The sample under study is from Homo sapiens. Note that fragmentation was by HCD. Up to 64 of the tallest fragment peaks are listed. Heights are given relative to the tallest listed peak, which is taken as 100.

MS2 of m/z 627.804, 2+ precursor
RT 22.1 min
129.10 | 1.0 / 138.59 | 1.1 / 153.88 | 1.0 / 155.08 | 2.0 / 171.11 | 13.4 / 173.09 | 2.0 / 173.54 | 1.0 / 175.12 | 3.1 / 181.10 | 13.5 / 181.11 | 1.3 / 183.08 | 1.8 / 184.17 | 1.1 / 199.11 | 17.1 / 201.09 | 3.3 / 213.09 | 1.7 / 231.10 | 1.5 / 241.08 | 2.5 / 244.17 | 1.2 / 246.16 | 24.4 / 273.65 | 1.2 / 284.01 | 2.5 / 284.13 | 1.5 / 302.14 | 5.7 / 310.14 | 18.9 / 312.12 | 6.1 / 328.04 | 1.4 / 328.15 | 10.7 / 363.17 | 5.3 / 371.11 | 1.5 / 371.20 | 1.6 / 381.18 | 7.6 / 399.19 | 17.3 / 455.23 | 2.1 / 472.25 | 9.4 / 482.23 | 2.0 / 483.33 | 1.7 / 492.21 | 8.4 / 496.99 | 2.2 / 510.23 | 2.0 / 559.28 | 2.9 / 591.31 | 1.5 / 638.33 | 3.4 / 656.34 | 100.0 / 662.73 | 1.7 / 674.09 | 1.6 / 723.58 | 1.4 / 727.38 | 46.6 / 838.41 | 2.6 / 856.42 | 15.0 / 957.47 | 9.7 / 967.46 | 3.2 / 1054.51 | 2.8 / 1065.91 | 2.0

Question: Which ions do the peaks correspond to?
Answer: 656.34 -> y6 | 727.38 -> y7 | 246.16 -> y2 | 310.14 -> internal PTE-H2O | 399.19 -> b4 | 199.11 -> internal PT | 856.42 -> y8 | 181.10 -> internal PT-H2O | 171.11 -> internal PT-CO | 328.15 -> internal PTE | 957.47 -> y9 | 472.25 -> y4 | 381.18 -> b4-H2O | 302.14 -> internal TEA | 638.33 -> y6-H2O | 201.09 -> b2 | 175.12 -> y1 | 559.28 -> y5 | 1054.51 -> y10 | 838.41 -> y8-H2O | 455.23 -> y4-NH3 | 173.09 -> a2 | 482.23 -> internal PSPEA | 510.23 -> b5-H2O | 183.08 -> b2-H2O | 213.09 -> internal TE-H2O | 231.10 -> internal TE | 284.13 -> internal TEA-H2O

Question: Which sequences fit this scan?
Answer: EAPTEAPSPEAR (confidence 0.99)

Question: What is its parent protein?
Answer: Scaffold attachment factor B1 (SAFB, Q15424), residues 337 to 348 (not unique: other genes encoding it, 1).